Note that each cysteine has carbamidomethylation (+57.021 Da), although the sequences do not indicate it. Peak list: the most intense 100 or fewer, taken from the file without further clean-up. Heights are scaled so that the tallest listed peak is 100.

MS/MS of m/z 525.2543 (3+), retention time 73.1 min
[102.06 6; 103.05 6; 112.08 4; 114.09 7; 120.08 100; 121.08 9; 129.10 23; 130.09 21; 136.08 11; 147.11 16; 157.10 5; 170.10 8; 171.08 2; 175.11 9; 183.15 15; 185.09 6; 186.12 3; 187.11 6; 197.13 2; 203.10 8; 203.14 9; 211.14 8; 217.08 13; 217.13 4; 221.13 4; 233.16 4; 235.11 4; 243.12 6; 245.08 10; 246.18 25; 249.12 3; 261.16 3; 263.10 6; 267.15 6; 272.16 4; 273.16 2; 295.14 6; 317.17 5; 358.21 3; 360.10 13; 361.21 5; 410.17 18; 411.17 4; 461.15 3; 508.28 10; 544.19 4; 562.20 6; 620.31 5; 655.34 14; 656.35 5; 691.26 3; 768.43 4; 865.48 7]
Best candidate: TTDEDFPLFFDVK
Confidence: near certain
Other candidates: -
Modified residues: none; Monoisotopic mass: 1572.7348 Da; Intensity explained: 81%; Bonds covered: 9 of 12; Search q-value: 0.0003; Protein's organism: Equus caballus; Neutral mass: 1572.741 Da
Fragment matches:
120.08 → imm(F)
246.18 → y2
129.10 → y1-H2O
130.09 → y1-NH3
410.17 → internal FFD
147.11 → y1
183.15 → internal PL-CO
655.34 → y5
360.10 → internal DED
217.08 → internal TD
508.28 → y4
245.08 → internal DE
121.08 → imm(F) 13C
175.11 → a2
203.10 → b2
211.14 → internal PL
865.48 → y7
562.20 → b5
263.10 → internal DF
267.15 → internal FF-CO
295.14 → internal FF
102.06 → imm(E)
185.09 → b2-H2O
361.21 → y3
656.35 → y5 13C
620.31 → y10-NH3^2+
768.43 → y6
235.11 → internal DF-CO
544.19 → b5-H2O
411.17 → internal FFD 13C
233.16 → internal LF-CO
358.21 → internal FPL
461.15 → internal TDED
691.26 → b6-H2O
261.16 → internal LF

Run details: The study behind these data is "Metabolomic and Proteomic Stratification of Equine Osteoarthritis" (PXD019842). Source species: Equus caballus. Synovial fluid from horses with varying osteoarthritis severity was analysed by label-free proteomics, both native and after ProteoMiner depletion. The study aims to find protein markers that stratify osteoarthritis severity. Sample details: material: synovial fluid; extract: ProteoMiner depleted. The proteins underwent trypsin digestion. The spectra were recorded on Q Exactive.